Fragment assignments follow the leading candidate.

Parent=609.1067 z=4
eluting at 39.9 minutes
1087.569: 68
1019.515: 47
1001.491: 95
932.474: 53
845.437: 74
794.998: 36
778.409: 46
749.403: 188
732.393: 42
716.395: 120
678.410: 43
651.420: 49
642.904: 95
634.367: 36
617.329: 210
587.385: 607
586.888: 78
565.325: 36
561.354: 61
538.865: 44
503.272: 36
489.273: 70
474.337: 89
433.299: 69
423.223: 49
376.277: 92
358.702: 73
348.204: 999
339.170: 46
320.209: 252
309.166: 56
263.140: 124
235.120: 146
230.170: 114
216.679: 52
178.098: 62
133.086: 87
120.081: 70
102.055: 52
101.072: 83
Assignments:
y1+ 376.28
y4++ 474.34
y5++ 538.87
y6++ 587.39
y7++ 651.42
y10++ 795.00
b2+ 489.27
b3+ 617.33
b4+ 716.40
b5+ 845.44
b6+ 932.47
b7+ 1019.52
y7-NH3++ 642.90
b7-H2O+ 1001.49
imm. Q 101.07
imm. E 102.06
tag ion 230.17
Peptide: [TMT6plex]-MQQVESSLQPETLK[TMT6plex]K[TMT6plex]
P(correct): 99%
Alternative assignments: none in contention
Calculated mass: 2432.3917 Da; Precursor error: +2.4 ppm; Explained intensity: 42%; Cleavages seen: 11 of 14; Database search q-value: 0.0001; Measured neutral mass: 2432.398 Da

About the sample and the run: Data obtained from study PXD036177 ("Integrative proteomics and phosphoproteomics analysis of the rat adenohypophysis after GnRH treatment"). Species sampled: Rattus norvegicus. Experimental condition: material: adenohypophysis; multiplexed conditions: negative control and GnRH (gonadorelin) treated. Digestion enzyme: trypsin. The peptide ions were fragmented by HCD; the mass spectrometer was Q Exactive HF.